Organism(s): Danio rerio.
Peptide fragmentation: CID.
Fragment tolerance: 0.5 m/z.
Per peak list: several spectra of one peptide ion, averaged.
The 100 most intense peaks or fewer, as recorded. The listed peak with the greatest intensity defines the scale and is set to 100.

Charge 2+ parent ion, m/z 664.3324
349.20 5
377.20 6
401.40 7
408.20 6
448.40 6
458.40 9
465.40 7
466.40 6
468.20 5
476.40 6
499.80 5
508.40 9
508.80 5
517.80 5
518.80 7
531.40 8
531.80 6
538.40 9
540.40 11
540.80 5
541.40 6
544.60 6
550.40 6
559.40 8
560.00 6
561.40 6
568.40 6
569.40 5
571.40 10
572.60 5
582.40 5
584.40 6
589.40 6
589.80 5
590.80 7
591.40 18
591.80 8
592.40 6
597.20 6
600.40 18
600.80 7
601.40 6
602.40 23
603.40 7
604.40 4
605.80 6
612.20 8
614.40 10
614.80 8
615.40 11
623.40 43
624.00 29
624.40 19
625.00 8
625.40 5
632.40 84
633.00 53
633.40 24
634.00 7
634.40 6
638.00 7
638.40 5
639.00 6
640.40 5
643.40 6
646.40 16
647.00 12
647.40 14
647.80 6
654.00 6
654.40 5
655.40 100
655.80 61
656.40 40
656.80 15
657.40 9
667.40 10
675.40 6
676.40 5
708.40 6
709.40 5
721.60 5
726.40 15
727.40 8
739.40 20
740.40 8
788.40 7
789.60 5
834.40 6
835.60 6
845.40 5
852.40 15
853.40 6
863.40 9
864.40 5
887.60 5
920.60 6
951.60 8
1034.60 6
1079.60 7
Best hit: FTGAVLHHGNM(ox)K
ID confidence: firm
Also possible: n/a
Explained intensity: 27%
Stretches of unproven order: F1-T2, G3-A4, M11-K12
Labelled peaks:
* 349.20 = a4
* 377.20 = b4
* 408.20 = y3
* 458.40 = b5-H2O
* 540.40 = y10++
* 571.40 = b6-H2O
* 572.60 = b6-H2O M+1
* 589.40 = b6
* 602.40 = y5
* 603.40 = y5 M+1
* 655.40 = precursor-H2O++
* 708.40 = b7-H2O
* 726.40 = b7
* 727.40 = b7 M+1
* 739.40 = y6
* 740.40 = y6 M+1
* 845.40 = b8-H2O
* 852.40 = y7
* 853.40 = y7 M+1
* 863.40 = b8
* 864.40 = b8 M+1
* 920.60 = b9
* 951.60 = y8
* 1034.60 = b10
* 1079.60 = y10